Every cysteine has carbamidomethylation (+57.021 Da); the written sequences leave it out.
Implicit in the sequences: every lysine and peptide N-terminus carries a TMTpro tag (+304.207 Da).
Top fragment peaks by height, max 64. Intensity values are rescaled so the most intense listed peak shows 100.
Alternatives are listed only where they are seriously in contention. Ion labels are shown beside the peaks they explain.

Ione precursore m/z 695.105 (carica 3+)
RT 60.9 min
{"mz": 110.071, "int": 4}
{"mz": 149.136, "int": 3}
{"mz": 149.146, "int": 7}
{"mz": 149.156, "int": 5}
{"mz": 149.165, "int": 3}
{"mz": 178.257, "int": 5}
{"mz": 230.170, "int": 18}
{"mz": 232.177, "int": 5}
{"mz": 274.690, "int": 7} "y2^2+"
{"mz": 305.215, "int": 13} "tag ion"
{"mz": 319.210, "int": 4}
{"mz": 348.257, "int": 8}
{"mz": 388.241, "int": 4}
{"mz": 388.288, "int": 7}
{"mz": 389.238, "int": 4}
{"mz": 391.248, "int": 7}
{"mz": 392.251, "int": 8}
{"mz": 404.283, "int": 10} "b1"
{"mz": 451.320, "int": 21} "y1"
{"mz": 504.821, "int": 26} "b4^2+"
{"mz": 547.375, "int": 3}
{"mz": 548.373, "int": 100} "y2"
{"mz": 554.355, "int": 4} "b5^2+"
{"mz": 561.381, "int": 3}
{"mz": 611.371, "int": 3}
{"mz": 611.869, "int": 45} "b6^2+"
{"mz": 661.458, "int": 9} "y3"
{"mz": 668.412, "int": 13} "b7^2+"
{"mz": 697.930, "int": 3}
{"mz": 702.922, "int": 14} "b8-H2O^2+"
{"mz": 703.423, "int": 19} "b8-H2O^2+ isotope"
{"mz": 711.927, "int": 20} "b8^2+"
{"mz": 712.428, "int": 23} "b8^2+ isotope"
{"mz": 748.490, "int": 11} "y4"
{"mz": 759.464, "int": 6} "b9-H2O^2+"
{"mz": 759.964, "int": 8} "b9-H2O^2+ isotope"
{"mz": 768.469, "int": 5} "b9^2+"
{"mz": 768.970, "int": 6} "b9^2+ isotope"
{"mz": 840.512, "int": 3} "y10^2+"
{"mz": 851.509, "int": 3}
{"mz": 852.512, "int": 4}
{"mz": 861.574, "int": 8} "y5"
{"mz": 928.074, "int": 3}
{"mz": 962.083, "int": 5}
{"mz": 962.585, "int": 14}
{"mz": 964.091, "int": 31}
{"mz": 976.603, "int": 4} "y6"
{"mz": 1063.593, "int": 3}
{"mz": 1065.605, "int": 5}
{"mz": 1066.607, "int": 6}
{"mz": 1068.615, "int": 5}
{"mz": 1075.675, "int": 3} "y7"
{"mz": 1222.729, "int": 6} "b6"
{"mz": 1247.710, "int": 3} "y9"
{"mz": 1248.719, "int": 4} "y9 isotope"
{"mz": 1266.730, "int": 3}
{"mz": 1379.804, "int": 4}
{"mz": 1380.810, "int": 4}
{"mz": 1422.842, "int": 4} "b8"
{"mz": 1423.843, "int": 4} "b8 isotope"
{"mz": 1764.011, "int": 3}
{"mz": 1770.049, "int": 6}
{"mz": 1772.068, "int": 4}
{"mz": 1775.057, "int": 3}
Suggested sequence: VKGDVDISLPK (0.99)
Modifications: only the fixed ones
Elemental formula: C76[13C]21H166N16[15N]6O26
Calculated mass: 2082.2870 Da
Matched intensity: 65%
Backbone bonds with an ion: 9 of 10
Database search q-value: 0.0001
Measured neutral mass: 2082.293 Da
Residues the ladder does not order: G3-D4

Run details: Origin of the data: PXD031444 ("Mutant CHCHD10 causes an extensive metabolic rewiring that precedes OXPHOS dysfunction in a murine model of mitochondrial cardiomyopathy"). Taxonomy: Mus musculus. Sample conditions: material: heart. Protease for the digest: trypsin. Instrument used: Orbitrap Fusion Lumos. Fragmentation used: HCD.